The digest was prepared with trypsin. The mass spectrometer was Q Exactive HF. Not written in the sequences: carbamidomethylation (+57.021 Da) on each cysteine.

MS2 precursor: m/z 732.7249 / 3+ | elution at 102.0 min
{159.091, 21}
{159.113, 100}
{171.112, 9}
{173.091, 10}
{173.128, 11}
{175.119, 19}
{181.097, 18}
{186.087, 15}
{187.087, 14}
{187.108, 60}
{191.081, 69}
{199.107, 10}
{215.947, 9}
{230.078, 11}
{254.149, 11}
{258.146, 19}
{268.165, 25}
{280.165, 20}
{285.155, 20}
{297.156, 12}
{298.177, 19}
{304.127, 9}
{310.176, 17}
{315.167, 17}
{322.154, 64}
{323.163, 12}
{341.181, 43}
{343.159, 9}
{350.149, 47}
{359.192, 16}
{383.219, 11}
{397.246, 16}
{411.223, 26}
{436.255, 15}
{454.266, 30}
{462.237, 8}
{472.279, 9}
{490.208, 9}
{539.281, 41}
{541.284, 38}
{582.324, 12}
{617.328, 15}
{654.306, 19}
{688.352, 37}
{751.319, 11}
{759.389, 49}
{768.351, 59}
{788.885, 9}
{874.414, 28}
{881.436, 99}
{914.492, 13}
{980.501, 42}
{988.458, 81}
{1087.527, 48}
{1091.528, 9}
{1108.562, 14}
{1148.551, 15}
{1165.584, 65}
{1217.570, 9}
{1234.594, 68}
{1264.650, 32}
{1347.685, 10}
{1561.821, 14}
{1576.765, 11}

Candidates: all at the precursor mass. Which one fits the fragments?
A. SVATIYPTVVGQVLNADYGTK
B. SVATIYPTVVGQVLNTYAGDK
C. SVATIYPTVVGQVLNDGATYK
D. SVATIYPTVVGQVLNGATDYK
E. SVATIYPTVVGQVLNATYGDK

C: SVATIYPTVVGQVLNDGATYK.

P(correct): 99%
Identified fragments:
ion	m/z
y2	310.176
y3	411.223
y5	539.281
y6	654.306
y7	768.351
y8	881.436
y9	980.501
y10	1108.562
y11	1165.584
y12	1264.650
y15	1561.821
b2	187.108
b3	258.146
b4	359.192
b5	472.279
y7-NH3	751.319
y10-NH3	1091.528
y11-NH3	1148.551
b4-H2O	341.181
b5-H2O	454.266
b6-H2O	617.328
b9-H2O	914.492
a2	159.113
int. VA	171.112
int. AT	173.091
int. PT-H2O	181.097
int. GQ	186.087
int. PT	199.107
int. ND	230.078
int. PTV-H2O	280.165
int. VGQ	285.155
int. PTV	298.177
int. LND	343.159
int. PTVV	397.246
int. PTVVGQ	582.324
Another precursor seems to contribute: YWASLGDGIFVNDAFGTAHR (3+, m/z 733.02): y1 175.119, b2 350.149, y5 541.284, y6 688.352, y7 759.389, y8 874.414, y9 988.458, y10 1087.527, y11 1234.594, y12 1347.685